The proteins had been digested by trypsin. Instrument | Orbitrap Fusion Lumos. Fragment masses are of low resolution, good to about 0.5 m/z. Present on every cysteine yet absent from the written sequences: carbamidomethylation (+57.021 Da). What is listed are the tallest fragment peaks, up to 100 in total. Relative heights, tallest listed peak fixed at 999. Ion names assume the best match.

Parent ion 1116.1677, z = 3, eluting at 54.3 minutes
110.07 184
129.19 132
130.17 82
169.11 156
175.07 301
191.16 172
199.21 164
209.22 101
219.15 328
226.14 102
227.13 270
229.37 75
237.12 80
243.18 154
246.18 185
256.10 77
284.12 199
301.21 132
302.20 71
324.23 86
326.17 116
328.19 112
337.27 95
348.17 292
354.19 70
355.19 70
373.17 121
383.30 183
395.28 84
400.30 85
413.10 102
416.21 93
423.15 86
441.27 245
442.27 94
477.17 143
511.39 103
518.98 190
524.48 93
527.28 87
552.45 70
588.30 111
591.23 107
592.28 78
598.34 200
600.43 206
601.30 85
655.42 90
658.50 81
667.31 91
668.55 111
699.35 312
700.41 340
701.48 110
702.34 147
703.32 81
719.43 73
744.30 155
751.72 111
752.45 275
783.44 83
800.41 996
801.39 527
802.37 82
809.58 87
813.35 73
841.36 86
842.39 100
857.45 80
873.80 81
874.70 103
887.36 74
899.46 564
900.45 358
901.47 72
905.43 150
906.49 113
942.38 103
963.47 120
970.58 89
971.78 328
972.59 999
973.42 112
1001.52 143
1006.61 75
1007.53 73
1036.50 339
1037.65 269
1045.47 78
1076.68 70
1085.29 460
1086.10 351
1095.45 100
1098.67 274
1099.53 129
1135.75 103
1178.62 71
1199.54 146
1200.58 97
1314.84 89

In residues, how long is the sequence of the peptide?
Residues: 29.

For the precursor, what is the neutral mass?
In daltons, 3345.481, from (m/z − 1.00728) × 3.

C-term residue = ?
Arginine (R).

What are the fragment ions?
175.07	y1 +R
246.18	y2 +A
383.30	y3 +H
511.39	y4 +Q
256.10	y4++
598.34	y5 +S
699.35	y6 +T
800.41	y7 +T
899.46	y8 +V
1036.50	y9 +H
518.98	y9++
1199.54	y10 +Y
600.43	y10++
809.58	y14++
873.80	y15++ +E
971.78	y17++ +PV
1085.29	y19++ +PE
1135.75	y20++ +T
1314.84	y23++ +WTA
219.15	b2 +M[Oxidation]A
348.17	b3 +E
477.17	b4 +E
591.23	b5 +N
719.43	b6 +K
905.43	b7 +W
1006.61	b8 +T
1178.62	b10 +AT
887.36	b7-H2O
191.16	a2
110.07	H immonium
801.39	y7 iso1
900.45	y8 iso1
1037.65	y9 iso1
1200.58	y10 iso1

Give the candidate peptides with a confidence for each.
M[Oxidation]AEENKWTATPEPVEDTSDYHVTTSQHAR
Confidence in the match: 0.99

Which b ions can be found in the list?
b2, b3, b4, b5, b6, b7, b8 and b10.

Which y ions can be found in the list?
y1, y2, y3, y4, y5, y6, y7, y8, y9, y10, y14, y15, y17, y19, y20 and y23.